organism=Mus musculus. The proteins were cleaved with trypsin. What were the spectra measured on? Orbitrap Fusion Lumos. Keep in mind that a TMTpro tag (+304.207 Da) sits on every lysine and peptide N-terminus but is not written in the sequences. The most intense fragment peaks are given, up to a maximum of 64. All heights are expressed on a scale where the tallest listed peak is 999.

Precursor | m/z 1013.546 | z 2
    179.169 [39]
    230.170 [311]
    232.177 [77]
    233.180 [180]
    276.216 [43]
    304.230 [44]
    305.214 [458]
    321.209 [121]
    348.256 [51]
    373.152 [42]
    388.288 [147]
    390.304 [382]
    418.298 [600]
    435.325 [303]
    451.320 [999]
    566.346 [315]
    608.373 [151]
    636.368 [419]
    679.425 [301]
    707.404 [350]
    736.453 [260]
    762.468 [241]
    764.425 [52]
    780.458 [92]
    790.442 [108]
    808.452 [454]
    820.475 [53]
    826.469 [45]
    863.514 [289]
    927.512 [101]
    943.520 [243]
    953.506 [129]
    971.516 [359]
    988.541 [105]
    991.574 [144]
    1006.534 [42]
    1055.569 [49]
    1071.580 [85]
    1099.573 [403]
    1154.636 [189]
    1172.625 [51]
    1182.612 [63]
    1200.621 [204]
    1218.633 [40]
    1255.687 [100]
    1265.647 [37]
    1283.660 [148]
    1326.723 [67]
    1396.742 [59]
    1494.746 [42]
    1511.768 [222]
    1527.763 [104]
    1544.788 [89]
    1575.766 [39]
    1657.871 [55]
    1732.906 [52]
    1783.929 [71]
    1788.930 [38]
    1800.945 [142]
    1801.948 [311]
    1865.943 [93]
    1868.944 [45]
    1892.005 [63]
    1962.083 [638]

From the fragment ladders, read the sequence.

Precursor at m/z 1013.546 and 2+, hence neutral mass 2025.077 Da.

y-ion ladder, read starting at the C-terminus, from H2O plus a proton (19.018):
y1 451.320: +432.302 = K(+304.21)
y2 566.346: +115.026 = D
y3 679.425: +113.079 = L/I
y4 826.469: +147.044 = M(+15.99)
y5 927.512: +101.043 = T
y6 1055.569: +128.057 = Q
y7 1218.633: +163.064 = Y
From the last y ion to the whole peptide (MH+): 807.45 = a gap that this step does not resolve

Take a proton (1.007) as the start and read the b series from the N-terminus:
b1 418.298: +417.291 = L/I with the terminal +304.21
b ion 636.368: +218.070 = a gap consistent with A + M(+15.99), or M + S
b ion 707.404: +71.036 = A
b ion 808.452: +101.048 = T
b ion 971.516: +163.064 = Y
b ion 1099.573: +128.057 = Q
b ion 1200.621: +101.048 = T
b ion 1575.766: +375.145 = a gap that this step does not resolve
Gap between the last b ion and the whole peptide (MH+, less water): 432.31 = K(+304.21)

Partial sequence: L[gap 218.070]ATYQTM[+15.9949]LDK. Mass does not tell L from I, so L stands for either.

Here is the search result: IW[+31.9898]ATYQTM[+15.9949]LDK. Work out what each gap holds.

W[+31.9898] accounts for the 218.070 gap (calc. 218.069).
The peptide's calculated mass is 2025.074 Da.

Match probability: 90%
Ion assignments: {"451.320": "y1", "418.298": "b1", "305.214": "tag ion", "808.452": "b4", "636.368": "b2", "1099.573": "b6", "390.304": "a1", "971.516": "b5", "707.404": "b3", "566.346": "y2", "679.425": "y3", "863.514": "y5-CH4SO", "943.520": "a5", "762.468": "y4-CH4SO", "1511.768": "b10-CH4SO", "1200.621": "b7", "1154.636": "y7-CH4SO", "608.373": "a2", "1283.660": "b8-CH4SO", "991.574": "y6-CH4SO", "953.506": "b5-H2O", "790.442": "b4-H2O", "927.512": "y5", "1255.687": "y8-CH4SO", "780.458": "a4", "1544.788": "y10-CH4SO", "1071.580": "a6", "1326.723": "y9-CH4SO", "1182.612": "b7-H2O", "1396.742": "b9-CH4SO", "1172.625": "a7", "1055.569": "y6", "826.469": "y4", "1218.633": "y7", "1575.766": "b10"}